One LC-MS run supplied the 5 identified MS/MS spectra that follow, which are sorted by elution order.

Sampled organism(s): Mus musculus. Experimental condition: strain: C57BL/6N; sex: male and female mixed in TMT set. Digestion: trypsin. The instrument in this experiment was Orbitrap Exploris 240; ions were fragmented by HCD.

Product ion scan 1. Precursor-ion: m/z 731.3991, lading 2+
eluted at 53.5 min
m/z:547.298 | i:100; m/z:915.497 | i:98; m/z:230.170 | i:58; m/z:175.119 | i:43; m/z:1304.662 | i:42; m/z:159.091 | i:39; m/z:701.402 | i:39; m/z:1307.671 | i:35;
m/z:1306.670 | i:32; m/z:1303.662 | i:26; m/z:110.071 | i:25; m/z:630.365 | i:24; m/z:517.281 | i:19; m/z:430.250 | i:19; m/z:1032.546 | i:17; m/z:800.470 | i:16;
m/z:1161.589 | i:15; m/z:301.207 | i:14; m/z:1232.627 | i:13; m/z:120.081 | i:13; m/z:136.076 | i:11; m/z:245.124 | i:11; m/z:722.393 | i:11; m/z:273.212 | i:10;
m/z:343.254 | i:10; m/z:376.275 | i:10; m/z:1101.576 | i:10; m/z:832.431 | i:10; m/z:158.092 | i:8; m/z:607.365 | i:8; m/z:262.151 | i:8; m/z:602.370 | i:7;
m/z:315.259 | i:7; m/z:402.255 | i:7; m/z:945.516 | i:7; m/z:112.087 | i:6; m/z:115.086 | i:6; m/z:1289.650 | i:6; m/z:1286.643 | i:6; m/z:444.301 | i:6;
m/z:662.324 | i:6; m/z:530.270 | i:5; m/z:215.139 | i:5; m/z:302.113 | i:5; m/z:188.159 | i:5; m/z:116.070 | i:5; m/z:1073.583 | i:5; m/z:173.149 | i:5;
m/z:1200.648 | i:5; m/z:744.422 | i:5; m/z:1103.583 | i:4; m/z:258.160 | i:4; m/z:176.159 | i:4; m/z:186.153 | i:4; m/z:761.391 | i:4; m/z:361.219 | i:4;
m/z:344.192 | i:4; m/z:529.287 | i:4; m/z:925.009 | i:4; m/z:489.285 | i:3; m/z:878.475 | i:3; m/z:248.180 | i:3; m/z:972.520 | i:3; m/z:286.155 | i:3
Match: [TMT6plex]-AESLAVDWVSR
Confidence: confident
Also possible: nothing close
Elemental formula: C62[13C]4H105N16[15N]O20 | Theoretical neutral mass: 1460.7826 Da | Mass error: +0.7 ppm | Matched intensity: 68% | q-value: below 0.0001 | Order not fixed by the main ion series: none
Ions assigned:
m/z:547.298 | i:100 | annotation:y4; m/z:915.497 | i:98 | annotation:b7; m/z:230.170 | i:58 | annotation:whole tag; m/z:175.119 | i:43 | annotation:y1; m/z:1304.662 | i:42 | annotation:unassigned; m/z:159.091 | i:39 | annotation:imm W; m/z:701.402 | i:39 | annotation:b5; m/z:1307.671 | i:35 | annotation:unassigned;
m/z:1306.670 | i:32 | annotation:unassigned; m/z:1303.662 | i:26 | annotation:unassigned; m/z:110.071 | i:25 | annotation:unassigned; m/z:630.365 | i:24 | annotation:b4; m/z:517.281 | i:19 | annotation:b3; m/z:430.250 | i:19 | annotation:b2; m/z:1032.546 | i:17 | annotation:y9; m/z:800.470 | i:16 | annotation:b6;
m/z:1161.589 | i:15 | annotation:y10; m/z:301.207 | i:14 | annotation:b1; m/z:1232.627 | i:13 | annotation:unassigned; m/z:120.081 | i:13 | annotation:unassigned; m/z:136.076 | i:11 | annotation:unassigned; m/z:245.124 | i:11 | annotation:y2-NH3; m/z:722.393 | i:11 | annotation:prec-H2O++; m/z:273.212 | i:10 | annotation:a1;
m/z:343.254 | i:10 | annotation:unassigned; m/z:376.275 | i:10 | annotation:unassigned; m/z:1101.576 | i:10 | annotation:b8; m/z:832.431 | i:10 | annotation:y7; m/z:158.092 | i:8 | annotation:y1-NH3; m/z:607.365 | i:8 | annotation:unassigned; m/z:262.151 | i:8 | annotation:y2; m/z:602.370 | i:7 | annotation:a4;
m/z:315.259 | i:7 | annotation:unassigned; m/z:402.255 | i:7 | annotation:a2; m/z:945.516 | i:7 | annotation:y8; m/z:112.087 | i:6 | annotation:imm R-NH3; m/z:115.086 | i:6 | annotation:unassigned; m/z:1289.650 | i:6 | annotation:unassigned; m/z:1286.643 | i:6 | annotation:unassigned; m/z:444.301 | i:6 | annotation:unassigned;
m/z:662.324 | i:6 | annotation:y5; m/z:530.270 | i:5 | annotation:y4-NH3; m/z:215.139 | i:5 | annotation:unassigned; m/z:302.113 | i:5 | annotation:int. DW; m/z:188.159 | i:5 | annotation:unassigned; m/z:116.070 | i:5 | annotation:unassigned; m/z:1073.583 | i:5 | annotation:a8; m/z:173.149 | i:5 | annotation:unassigned;
m/z:1200.648 | i:5 | annotation:b9; m/z:744.422 | i:5 | annotation:unassigned; m/z:1103.583 | i:4 | annotation:unassigned; m/z:258.160 | i:4 | annotation:int. WV-CO; m/z:176.159 | i:4 | annotation:unassigned; m/z:186.153 | i:4 | annotation:unassigned; m/z:761.391 | i:4 | annotation:y6; m/z:361.219 | i:4 | annotation:y3;
m/z:344.192 | i:4 | annotation:y3-NH3; m/z:529.287 | i:4 | annotation:y4-H2O; m/z:925.009 | i:4 | annotation:unassigned; m/z:489.285 | i:3 | annotation:a3; m/z:878.475 | i:3 | annotation:unassigned; m/z:248.180 | i:3 | annotation:unassigned; m/z:972.520 | i:3 | annotation:unassigned; m/z:286.155 | i:3 | annotation:int. WV

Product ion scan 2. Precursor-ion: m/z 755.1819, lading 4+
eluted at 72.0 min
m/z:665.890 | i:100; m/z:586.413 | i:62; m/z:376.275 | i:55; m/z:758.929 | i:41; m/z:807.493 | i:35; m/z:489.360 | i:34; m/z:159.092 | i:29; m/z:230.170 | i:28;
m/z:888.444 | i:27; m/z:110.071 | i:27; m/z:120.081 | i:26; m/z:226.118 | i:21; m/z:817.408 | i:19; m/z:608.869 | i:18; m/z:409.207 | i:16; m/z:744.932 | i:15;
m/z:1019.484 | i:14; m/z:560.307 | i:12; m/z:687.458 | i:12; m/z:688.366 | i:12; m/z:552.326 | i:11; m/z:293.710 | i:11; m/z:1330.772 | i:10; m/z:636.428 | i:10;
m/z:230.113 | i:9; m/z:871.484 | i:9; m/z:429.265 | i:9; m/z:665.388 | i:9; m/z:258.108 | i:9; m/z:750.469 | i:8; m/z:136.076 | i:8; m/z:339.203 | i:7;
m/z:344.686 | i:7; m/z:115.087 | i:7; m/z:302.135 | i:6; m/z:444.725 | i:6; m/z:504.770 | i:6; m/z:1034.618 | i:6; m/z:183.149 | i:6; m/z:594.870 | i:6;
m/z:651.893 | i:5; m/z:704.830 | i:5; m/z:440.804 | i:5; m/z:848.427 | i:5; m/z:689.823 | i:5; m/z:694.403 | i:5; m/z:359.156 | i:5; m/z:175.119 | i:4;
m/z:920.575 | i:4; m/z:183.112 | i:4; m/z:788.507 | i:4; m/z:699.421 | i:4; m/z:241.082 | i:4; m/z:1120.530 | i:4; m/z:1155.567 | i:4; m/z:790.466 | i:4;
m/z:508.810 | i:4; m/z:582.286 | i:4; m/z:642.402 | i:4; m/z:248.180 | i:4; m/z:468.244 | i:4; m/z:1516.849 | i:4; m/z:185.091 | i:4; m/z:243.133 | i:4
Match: [TMT6plex]-K[TMT6plex]VNESSLNWPQLENIGNFIK[TMT6plex]
Confidence: confident
Also possible: nothing close
Elemental formula: C129[13C]12H224N31[15N]3O38 | Theoretical neutral mass: 3016.6954 Da | Mass error: +1.0 ppm | Matched intensity: 55% | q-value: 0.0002 | Order not fixed by the main ion series: K1-S5, P10-Q11, L12-E13
Ions assigned:
m/z:665.890 | i:100 | annotation:b8++; m/z:586.413 | i:62 | annotation:unassigned; m/z:376.275 | i:55 | annotation:y1; m/z:758.929 | i:41 | annotation:b9++; m/z:807.493 | i:35 | annotation:y5; m/z:489.360 | i:34 | annotation:y2; m/z:159.092 | i:29 | annotation:imm W; m/z:230.170 | i:28 | annotation:whole tag;
m/z:888.444 | i:27 | annotation:unassigned; m/z:110.071 | i:27 | annotation:unassigned; m/z:120.081 | i:26 | annotation:imm F; m/z:226.118 | i:21 | annotation:int. PQ; m/z:817.408 | i:19 | annotation:unassigned; m/z:608.869 | i:18 | annotation:b7++; m/z:409.207 | i:16 | annotation:unassigned; m/z:744.932 | i:15 | annotation:unassigned;
m/z:1019.484 | i:14 | annotation:unassigned; m/z:560.307 | i:12 | annotation:unassigned; m/z:687.458 | i:12 | annotation:unassigned; m/z:688.366 | i:12 | annotation:unassigned; m/z:552.326 | i:11 | annotation:b6++; m/z:293.710 | i:11 | annotation:unassigned; m/z:1330.772 | i:10 | annotation:b8; m/z:636.428 | i:10 | annotation:y3;
m/z:230.113 | i:9 | annotation:unassigned; m/z:871.484 | i:9 | annotation:b11++; m/z:429.265 | i:9 | annotation:unassigned; m/z:665.388 | i:9 | annotation:unassigned; m/z:258.108 | i:9 | annotation:unassigned; m/z:750.469 | i:8 | annotation:y4; m/z:136.076 | i:8 | annotation:unassigned; m/z:339.203 | i:7 | annotation:int. PQL;
m/z:344.686 | i:7 | annotation:unassigned; m/z:115.087 | i:7 | annotation:unassigned; m/z:302.135 | i:6 | annotation:unassigned; m/z:444.725 | i:6 | annotation:unassigned; m/z:504.770 | i:6 | annotation:unassigned; m/z:1034.618 | i:6 | annotation:y7; m/z:183.149 | i:6 | annotation:unassigned; m/z:594.870 | i:6 | annotation:unassigned;
m/z:651.893 | i:5 | annotation:unassigned; m/z:704.830 | i:5 | annotation:unassigned; m/z:440.804 | i:5 | annotation:unassigned; m/z:848.427 | i:5 | annotation:unassigned; m/z:689.823 | i:5 | annotation:unassigned; m/z:694.403 | i:5 | annotation:unassigned; m/z:359.156 | i:5 | annotation:unassigned; m/z:175.119 | i:4 | annotation:unassigned;
m/z:920.575 | i:4 | annotation:y6; m/z:183.112 | i:4 | annotation:unassigned; m/z:788.507 | i:4 | annotation:unassigned; m/z:699.421 | i:4 | annotation:unassigned; m/z:241.082 | i:4 | annotation:unassigned; m/z:1120.530 | i:4 | annotation:unassigned; m/z:1155.567 | i:4 | annotation:unassigned; m/z:790.466 | i:4 | annotation:y5-NH3;
m/z:508.810 | i:4 | annotation:b5++; m/z:582.286 | i:4 | annotation:int. PQLEN; m/z:642.402 | i:4 | annotation:unassigned; m/z:248.180 | i:4 | annotation:unassigned; m/z:468.244 | i:4 | annotation:int. PQLE; m/z:1516.849 | i:4 | annotation:b9; m/z:185.091 | i:4 | annotation:unassigned; m/z:243.133 | i:4 | annotation:int. LE

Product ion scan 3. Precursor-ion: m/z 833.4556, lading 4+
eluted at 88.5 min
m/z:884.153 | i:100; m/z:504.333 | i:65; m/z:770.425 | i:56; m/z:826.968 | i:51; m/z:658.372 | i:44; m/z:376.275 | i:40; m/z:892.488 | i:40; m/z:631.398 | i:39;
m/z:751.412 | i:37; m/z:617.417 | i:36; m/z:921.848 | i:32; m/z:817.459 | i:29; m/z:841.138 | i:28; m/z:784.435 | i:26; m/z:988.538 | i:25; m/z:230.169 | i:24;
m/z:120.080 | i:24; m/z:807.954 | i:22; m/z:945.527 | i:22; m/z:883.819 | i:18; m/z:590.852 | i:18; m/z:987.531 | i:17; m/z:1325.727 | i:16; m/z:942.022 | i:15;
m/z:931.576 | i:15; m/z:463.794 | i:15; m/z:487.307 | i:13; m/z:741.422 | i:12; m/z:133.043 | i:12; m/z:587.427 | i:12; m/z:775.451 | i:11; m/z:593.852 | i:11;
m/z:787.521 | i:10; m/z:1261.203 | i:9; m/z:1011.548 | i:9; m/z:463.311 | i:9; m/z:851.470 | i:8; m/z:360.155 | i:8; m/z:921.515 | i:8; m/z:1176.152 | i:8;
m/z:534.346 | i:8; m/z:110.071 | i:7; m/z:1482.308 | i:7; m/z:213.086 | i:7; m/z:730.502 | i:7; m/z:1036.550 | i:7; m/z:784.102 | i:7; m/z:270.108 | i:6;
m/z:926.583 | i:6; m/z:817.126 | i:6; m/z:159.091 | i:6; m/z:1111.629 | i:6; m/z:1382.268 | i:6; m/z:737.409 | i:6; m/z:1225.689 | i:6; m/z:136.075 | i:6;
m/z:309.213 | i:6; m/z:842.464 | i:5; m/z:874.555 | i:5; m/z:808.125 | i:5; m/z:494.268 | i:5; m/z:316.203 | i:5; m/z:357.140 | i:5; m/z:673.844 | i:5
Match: [TMT6plex]-FFK[TMT6plex]PAMPFDLMVFVTNPDGSPASK[TMT6plex]
Confidence: fairly confident
Also possible: nothing close
Elemental formula: C148[13C]12H243N30[15N]3O39S2 | Theoretical neutral mass: 3329.7801 Da | Mass error: +4.0 ppm | Matched intensity: 33% | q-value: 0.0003 | Order not fixed by the main ion series: F1-M6, P7-D9, F13-N16, P17-D18, G19-S20
Ions assigned:
m/z:884.153 | i:100 | annotation:unassigned; m/z:504.333 | i:65 | annotation:unassigned; m/z:770.425 | i:56 | annotation:b9++; m/z:826.968 | i:51 | annotation:b10++; m/z:658.372 | i:44 | annotation:unassigned; m/z:376.275 | i:40 | annotation:y1; m/z:892.488 | i:40 | annotation:b11++; m/z:631.398 | i:39 | annotation:y4;
m/z:751.412 | i:37 | annotation:unassigned; m/z:617.417 | i:36 | annotation:unassigned; m/z:921.848 | i:32 | annotation:unassigned; m/z:817.459 | i:29 | annotation:unassigned; m/z:841.138 | i:28 | annotation:unassigned; m/z:784.435 | i:26 | annotation:unassigned; m/z:988.538 | i:25 | annotation:unassigned; m/z:230.169 | i:24 | annotation:whole tag;
m/z:120.080 | i:24 | annotation:imm F; m/z:807.954 | i:22 | annotation:unassigned; m/z:945.527 | i:22 | annotation:unassigned; m/z:883.819 | i:18 | annotation:unassigned; m/z:590.852 | i:18 | annotation:b6++; m/z:987.531 | i:17 | annotation:y8; m/z:1325.727 | i:16 | annotation:unassigned; m/z:942.022 | i:15 | annotation:b12++;
m/z:931.576 | i:15 | annotation:unassigned; m/z:463.794 | i:15 | annotation:unassigned; m/z:487.307 | i:13 | annotation:unassigned; m/z:741.422 | i:12 | annotation:unassigned; m/z:133.043 | i:12 | annotation:unassigned; m/z:587.427 | i:12 | annotation:unassigned; m/z:775.451 | i:11 | annotation:y6; m/z:593.852 | i:11 | annotation:unassigned;
m/z:787.521 | i:10 | annotation:unassigned; m/z:1261.203 | i:9 | annotation:unassigned; m/z:1011.548 | i:9 | annotation:unassigned; m/z:463.311 | i:9 | annotation:y2; m/z:851.470 | i:8 | annotation:unassigned; m/z:360.155 | i:8 | annotation:int. PFD; m/z:921.515 | i:8 | annotation:unassigned; m/z:1176.152 | i:8 | annotation:unassigned;
m/z:534.346 | i:8 | annotation:y3; m/z:110.071 | i:7 | annotation:unassigned; m/z:1482.308 | i:7 | annotation:unassigned; m/z:213.086 | i:7 | annotation:unassigned; m/z:730.502 | i:7 | annotation:unassigned; m/z:1036.550 | i:7 | annotation:unassigned; m/z:784.102 | i:7 | annotation:unassigned; m/z:270.108 | i:6 | annotation:int. PDG;
m/z:926.583 | i:6 | annotation:unassigned; m/z:817.126 | i:6 | annotation:unassigned; m/z:159.091 | i:6 | annotation:unassigned; m/z:1111.629 | i:6 | annotation:unassigned; m/z:1382.268 | i:6 | annotation:unassigned; m/z:737.409 | i:6 | annotation:unassigned; m/z:1225.689 | i:6 | annotation:unassigned; m/z:136.075 | i:6 | annotation:unassigned;
m/z:309.213 | i:6 | annotation:unassigned; m/z:842.464 | i:5 | annotation:unassigned; m/z:874.555 | i:5 | annotation:unassigned; m/z:808.125 | i:5 | annotation:unassigned; m/z:494.268 | i:5 | annotation:y8++; m/z:316.203 | i:5 | annotation:y4++; m/z:357.140 | i:5 | annotation:int. PDGS; m/z:673.844 | i:5 | annotation:unassigned
Likely co-fragmented peptide: [TMT6plex]-K[TMT6plex]PNQPYEWISYK[TMT6plex]EVAELAEC[Carbamidomethyl]IGSGLIQK[TMT6plex] (5+), giving y2 at 504.333, y3 at 617.417, y4 at 730.502, y5 at 787.521, y6 at 874.555, b4 at 926.583, y7 at 931.576

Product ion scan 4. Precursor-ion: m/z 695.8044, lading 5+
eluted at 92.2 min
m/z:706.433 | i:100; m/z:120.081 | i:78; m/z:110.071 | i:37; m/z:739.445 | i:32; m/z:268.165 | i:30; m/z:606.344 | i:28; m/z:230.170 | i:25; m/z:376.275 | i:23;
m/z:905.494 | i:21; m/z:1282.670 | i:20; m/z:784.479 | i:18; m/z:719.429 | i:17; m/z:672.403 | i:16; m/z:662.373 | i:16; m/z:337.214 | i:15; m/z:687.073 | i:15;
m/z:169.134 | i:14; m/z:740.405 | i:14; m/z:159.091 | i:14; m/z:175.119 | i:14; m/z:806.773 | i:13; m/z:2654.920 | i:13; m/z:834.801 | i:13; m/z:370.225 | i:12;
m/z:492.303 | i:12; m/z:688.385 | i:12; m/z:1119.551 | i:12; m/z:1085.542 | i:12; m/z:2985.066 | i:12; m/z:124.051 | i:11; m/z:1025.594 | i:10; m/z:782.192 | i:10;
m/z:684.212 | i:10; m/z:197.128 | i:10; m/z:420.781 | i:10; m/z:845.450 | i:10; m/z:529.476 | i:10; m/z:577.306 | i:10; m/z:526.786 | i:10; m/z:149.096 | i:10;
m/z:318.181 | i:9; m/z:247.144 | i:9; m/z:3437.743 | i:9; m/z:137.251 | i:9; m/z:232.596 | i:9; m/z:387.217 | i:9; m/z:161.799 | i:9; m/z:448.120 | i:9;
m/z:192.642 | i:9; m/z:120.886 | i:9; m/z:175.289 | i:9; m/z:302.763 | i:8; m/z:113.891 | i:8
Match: [TMT6plex]-YVNLEGFTQPVAVFLGVPFAK[TMT6plex]PPLGSLR
Confidence: fairly confident
Also possible: nothing close
Elemental formula: C161[13C]8H262N36[15N]2O40 | Theoretical neutral mass: 3473.9845 Da | Mass error: +0.3 ppm | Matched intensity: 45% | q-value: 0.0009 | Order not fixed by the main ion series: Y1-V2, E5-G6, F7-L15, G16-V17, P18-K21, P22-L27
Ions assigned:
m/z:706.433 | i:100 | annotation:y11++; m/z:120.081 | i:78 | annotation:imm F; m/z:110.071 | i:37 | annotation:unassigned; m/z:739.445 | i:32 | annotation:y7; m/z:268.165 | i:30 | annotation:int. PVA; m/z:606.344 | i:28 | annotation:b3; m/z:230.170 | i:25 | annotation:whole tag; m/z:376.275 | i:23 | annotation:unassigned;
m/z:905.494 | i:21 | annotation:b6; m/z:1282.670 | i:20 | annotation:unassigned; m/z:784.479 | i:18 | annotation:y13++; m/z:719.429 | i:17 | annotation:b4; m/z:672.403 | i:16 | annotation:unassigned; m/z:662.373 | i:16 | annotation:unassigned; m/z:337.214 | i:15 | annotation:unassigned; m/z:687.073 | i:15 | annotation:unassigned;
m/z:169.134 | i:14 | annotation:unassigned; m/z:740.405 | i:14 | annotation:unassigned; m/z:159.091 | i:14 | annotation:unassigned; m/z:175.119 | i:14 | annotation:y1; m/z:806.773 | i:13 | annotation:unassigned; m/z:2654.920 | i:13 | annotation:unassigned; m/z:834.801 | i:13 | annotation:unassigned; m/z:370.225 | i:12 | annotation:y7++;
m/z:492.303 | i:12 | annotation:b2; m/z:688.385 | i:12 | annotation:unassigned; m/z:1119.551 | i:12 | annotation:unassigned; m/z:1085.542 | i:12 | annotation:unassigned; m/z:2985.066 | i:12 | annotation:unassigned; m/z:124.051 | i:11 | annotation:unassigned; m/z:1025.594 | i:10 | annotation:unassigned; m/z:782.192 | i:10 | annotation:unassigned;
m/z:684.212 | i:10 | annotation:unassigned; m/z:197.128 | i:10 | annotation:unassigned; m/z:420.781 | i:10 | annotation:unassigned; m/z:845.450 | i:10 | annotation:unassigned; m/z:529.476 | i:10 | annotation:unassigned; m/z:577.306 | i:10 | annotation:unassigned; m/z:526.786 | i:10 | annotation:unassigned; m/z:149.096 | i:10 | annotation:unassigned;
m/z:318.181 | i:9 | annotation:int. AVF; m/z:247.144 | i:9 | annotation:unassigned; m/z:3437.743 | i:9 | annotation:unassigned; m/z:137.251 | i:9 | annotation:unassigned; m/z:232.596 | i:9 | annotation:unassigned; m/z:387.217 | i:9 | annotation:unassigned; m/z:161.799 | i:9 | annotation:unassigned; m/z:448.120 | i:9 | annotation:unassigned;
m/z:192.642 | i:9 | annotation:unassigned; m/z:120.886 | i:9 | annotation:unassigned; m/z:175.289 | i:9 | annotation:unassigned; m/z:302.763 | i:8 | annotation:unassigned; m/z:113.891 | i:8 | annotation:unassigned

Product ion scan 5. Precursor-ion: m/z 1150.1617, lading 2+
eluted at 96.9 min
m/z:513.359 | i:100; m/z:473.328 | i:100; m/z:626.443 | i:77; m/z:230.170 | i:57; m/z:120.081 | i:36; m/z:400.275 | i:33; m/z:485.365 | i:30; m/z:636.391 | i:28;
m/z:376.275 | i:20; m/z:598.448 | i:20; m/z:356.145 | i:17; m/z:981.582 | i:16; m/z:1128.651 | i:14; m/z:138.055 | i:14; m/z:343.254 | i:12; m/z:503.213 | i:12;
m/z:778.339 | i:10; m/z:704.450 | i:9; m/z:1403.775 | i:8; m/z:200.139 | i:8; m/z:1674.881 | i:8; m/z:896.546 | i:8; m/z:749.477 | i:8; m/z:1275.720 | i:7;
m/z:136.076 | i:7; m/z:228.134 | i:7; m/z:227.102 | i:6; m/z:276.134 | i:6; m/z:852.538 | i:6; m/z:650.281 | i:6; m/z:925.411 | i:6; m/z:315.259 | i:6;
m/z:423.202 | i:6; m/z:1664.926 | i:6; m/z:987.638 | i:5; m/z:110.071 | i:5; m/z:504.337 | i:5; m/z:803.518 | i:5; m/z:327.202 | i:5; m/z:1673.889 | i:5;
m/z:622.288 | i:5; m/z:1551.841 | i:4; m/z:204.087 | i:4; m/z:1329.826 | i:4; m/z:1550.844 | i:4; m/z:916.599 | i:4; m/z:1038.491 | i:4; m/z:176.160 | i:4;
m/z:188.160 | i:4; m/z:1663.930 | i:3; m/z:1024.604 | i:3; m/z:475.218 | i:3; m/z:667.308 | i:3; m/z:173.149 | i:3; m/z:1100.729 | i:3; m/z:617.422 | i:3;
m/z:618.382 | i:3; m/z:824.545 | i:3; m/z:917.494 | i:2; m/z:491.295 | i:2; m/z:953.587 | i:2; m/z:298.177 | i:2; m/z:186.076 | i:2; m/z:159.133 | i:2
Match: [TMT6plex]-LGLIPEEFFQFLYPK[TMT6plex]
Confidence: confident
Also possible: nothing close
Elemental formula: C109[13C]8H173N19[15N]2O26 | Theoretical neutral mass: 2298.3070 Da | Mass error: +0.8 ppm | Matched intensity: 85% | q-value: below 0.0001 | Order not fixed by the main ion series: P5-E6
Ions assigned:
m/z:513.359 | i:100 | annotation:b3; m/z:473.328 | i:100 | annotation:y2; m/z:626.443 | i:77 | annotation:b4; m/z:230.170 | i:57 | annotation:whole tag; m/z:120.081 | i:36 | annotation:imm F; m/z:400.275 | i:33 | annotation:b2; m/z:485.365 | i:30 | annotation:a3; m/z:636.391 | i:28 | annotation:y3;
m/z:376.275 | i:20 | annotation:y1; m/z:598.448 | i:20 | annotation:a4; m/z:356.145 | i:17 | annotation:int. PEE; m/z:981.582 | i:16 | annotation:b7; m/z:1128.651 | i:14 | annotation:b8; m/z:138.055 | i:14 | annotation:unassigned; m/z:343.254 | i:12 | annotation:b1; m/z:503.213 | i:12 | annotation:int. PEEF;
m/z:778.339 | i:10 | annotation:int. PEEFFQ; m/z:704.450 | i:9 | annotation:unassigned; m/z:1403.775 | i:8 | annotation:b10; m/z:200.139 | i:8 | annotation:unassigned; m/z:1674.881 | i:8 | annotation:y11 M+1; m/z:896.546 | i:8 | annotation:y5; m/z:749.477 | i:8 | annotation:y4; m/z:1275.720 | i:7 | annotation:b9;
m/z:136.076 | i:7 | annotation:imm Y; m/z:228.134 | i:7 | annotation:unassigned; m/z:227.102 | i:6 | annotation:int. PE; m/z:276.134 | i:6 | annotation:int. FQ; m/z:852.538 | i:6 | annotation:b6; m/z:650.281 | i:6 | annotation:int. PEEFF; m/z:925.411 | i:6 | annotation:unassigned; m/z:315.259 | i:6 | annotation:a1;
m/z:423.202 | i:6 | annotation:int. FFQ; m/z:1664.926 | i:6 | annotation:b12 M+1; m/z:987.638 | i:5 | annotation:unassigned; m/z:110.071 | i:5 | annotation:unassigned; m/z:504.337 | i:5 | annotation:unassigned; m/z:803.518 | i:5 | annotation:unassigned; m/z:327.202 | i:5 | annotation:unassigned; m/z:1673.889 | i:5 | annotation:y11;
m/z:622.288 | i:5 | annotation:unassigned; m/z:1551.841 | i:4 | annotation:b11 M+1; m/z:204.087 | i:4 | annotation:unassigned; m/z:1329.826 | i:4 | annotation:unassigned; m/z:1550.844 | i:4 | annotation:b11; m/z:916.599 | i:4 | annotation:unassigned; m/z:1038.491 | i:4 | annotation:unassigned; m/z:176.160 | i:4 | annotation:unassigned;
m/z:188.160 | i:4 | annotation:unassigned; m/z:1663.930 | i:3 | annotation:b12; m/z:1024.604 | i:3 | annotation:y6; m/z:475.218 | i:3 | annotation:unassigned; m/z:667.308 | i:3 | annotation:unassigned; m/z:173.149 | i:3 | annotation:unassigned; m/z:1100.729 | i:3 | annotation:unassigned; m/z:617.422 | i:3 | annotation:unassigned;
m/z:618.382 | i:3 | annotation:y3-H2O; m/z:824.545 | i:3 | annotation:a6; m/z:917.494 | i:2 | annotation:unassigned; m/z:491.295 | i:2 | annotation:unassigned; m/z:953.587 | i:2 | annotation:a7; m/z:298.177 | i:2 | annotation:unassigned; m/z:186.076 | i:2 | annotation:unassigned; m/z:159.133 | i:2 | annotation:unassigned